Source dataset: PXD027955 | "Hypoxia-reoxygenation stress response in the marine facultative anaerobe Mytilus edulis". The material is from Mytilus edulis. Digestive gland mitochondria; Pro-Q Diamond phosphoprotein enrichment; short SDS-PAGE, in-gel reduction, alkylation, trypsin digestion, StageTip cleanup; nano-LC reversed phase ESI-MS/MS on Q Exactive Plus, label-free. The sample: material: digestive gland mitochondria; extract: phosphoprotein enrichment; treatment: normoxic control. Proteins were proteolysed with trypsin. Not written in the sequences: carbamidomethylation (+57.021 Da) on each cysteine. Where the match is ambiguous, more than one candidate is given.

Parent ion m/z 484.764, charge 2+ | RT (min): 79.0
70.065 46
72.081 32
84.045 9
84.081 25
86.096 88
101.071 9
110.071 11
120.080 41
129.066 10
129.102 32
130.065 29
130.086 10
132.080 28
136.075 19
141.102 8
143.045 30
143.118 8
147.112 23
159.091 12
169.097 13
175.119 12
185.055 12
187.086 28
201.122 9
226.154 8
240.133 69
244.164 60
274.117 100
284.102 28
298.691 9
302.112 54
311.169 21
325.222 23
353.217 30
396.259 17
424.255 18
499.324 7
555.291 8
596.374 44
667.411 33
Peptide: DWAPAALPK (high)
PTMs: none
Elemental formula: C46H69N11O12
Calculated monoisotopic mass: 967.5127 Da
Bonds covered: 5 of 8
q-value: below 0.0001
Organism: Mytilus edulis
Measured neutral mass: 967.513 Da
Order taken from the database: D1-W2, A5-L7
Peak annotations: 70.065 immonium P | 84.081 immonium K-17 | 86.096 immonium L/I | 129.102 y1-18 | 130.086 y1-17 | 141.102 int. AP-28 | 147.112 y1 | 159.091 immonium W | 169.097 int. AP | 226.154 y2-18 | 240.133 int. APA | 244.164 y2 | 274.117 a2 | 284.102 b2-18 | 298.691 y6^2 | 302.112 b2 | 311.169 int. APAA | 353.217 int. PAAL | 499.324 y5 | 596.374 y6 | 667.411 y7